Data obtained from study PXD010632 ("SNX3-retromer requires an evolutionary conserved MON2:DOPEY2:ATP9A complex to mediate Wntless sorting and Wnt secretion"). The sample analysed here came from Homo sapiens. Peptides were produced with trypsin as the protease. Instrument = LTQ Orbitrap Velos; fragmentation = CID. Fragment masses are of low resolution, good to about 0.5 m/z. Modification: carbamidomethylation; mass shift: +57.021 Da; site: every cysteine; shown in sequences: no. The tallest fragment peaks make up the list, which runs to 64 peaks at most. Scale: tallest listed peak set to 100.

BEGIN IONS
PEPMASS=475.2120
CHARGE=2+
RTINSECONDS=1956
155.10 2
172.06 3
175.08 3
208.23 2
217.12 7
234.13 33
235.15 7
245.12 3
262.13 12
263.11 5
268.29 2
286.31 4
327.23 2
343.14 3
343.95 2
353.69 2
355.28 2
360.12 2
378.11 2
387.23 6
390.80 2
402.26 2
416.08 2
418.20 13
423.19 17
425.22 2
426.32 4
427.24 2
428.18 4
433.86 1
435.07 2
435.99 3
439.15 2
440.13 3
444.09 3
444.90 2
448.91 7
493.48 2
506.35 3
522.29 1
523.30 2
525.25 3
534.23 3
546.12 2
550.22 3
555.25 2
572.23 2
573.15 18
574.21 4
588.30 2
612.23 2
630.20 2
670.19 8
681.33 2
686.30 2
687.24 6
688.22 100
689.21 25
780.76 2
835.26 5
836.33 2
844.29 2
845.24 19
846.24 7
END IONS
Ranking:
- NFDDATMK(+8) (99%)
Modifications: a heavy SILAC label on K8; Molecular formula: C33[13C]6H60N8[15N]2O15S; Intensity explained: 60%; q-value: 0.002; Protein match: Calponin-2 (CNN2, Q99439); Residues: 153-160; Taxon: Homo sapiens
Matched peaks: 155.10 (y1), 234.13 (a2), 245.12 (b2-NH3), 262.13 (b2), 286.31 (y2), 360.12 (b3-NH3), 387.23 (y3), 418.20 (y7^2), 440.13 (y4-H2O), 573.15 (y5), 574.21 (y5 M+1), 670.19 (y6-H2O), 688.22 (y6), 689.21 (y6 M+1), 835.26 (y7), 836.33 (y7 M+1)